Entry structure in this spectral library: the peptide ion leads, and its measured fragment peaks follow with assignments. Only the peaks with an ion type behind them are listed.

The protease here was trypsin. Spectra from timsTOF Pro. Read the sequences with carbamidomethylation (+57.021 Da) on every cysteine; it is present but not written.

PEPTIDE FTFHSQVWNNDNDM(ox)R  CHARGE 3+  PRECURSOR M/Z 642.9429
258.153 | 9.90% = y2-CH4SO
322.151 | 9.45% = y2
386.179 | 5.41% = int(TFH)
437.179 | 5.22% = y3
487.225 | 13.29% = y4-CH4SO
505.251 | 8.19% = a4
532.197 | 6.95% = y8-NH3²⁺
533.246 | 13.17% = b4
551.222 | 22.56% = y4
602.249 | 17.49% = y5-CH4SO
620.278 | 28.10% = b5
666.249 | 37.79% = y5
716.295 | 39.14% = y6-CH4SO
720.343 | 15.01% = a6
730.328 | 35.47% = b6-H2O
748.339 | 71.78% = b6
763.266 | 11.10% = y6-NH3
780.291 | 55.47% = y6
819.413 | 41.14% = a7
830.334 | 24.79% = y7-CH4SO
847.407 | 100.00% = b7
877.307 | 30.96% = y7-NH3
894.333 | 53.81% = y7
1005.486 | 8.72% = a8
1016.415 | 12.72% = y8-CH4SO
1033.486 | 21.11% = b8
1063.388 | 7.30% = y8-NH3
1064.387 | 7.53% = y8-NH3 M+1
1080.413 | 15.06% = y8
1147.533 | 13.18% = b9
1377.538 | 5.47% = y11-NH3
1661.670 | 25.24% = y13-NH3
1762.708 | 5.80% = y14-NH3
1779.749 | 5.17% = y14
P(correct): 0.99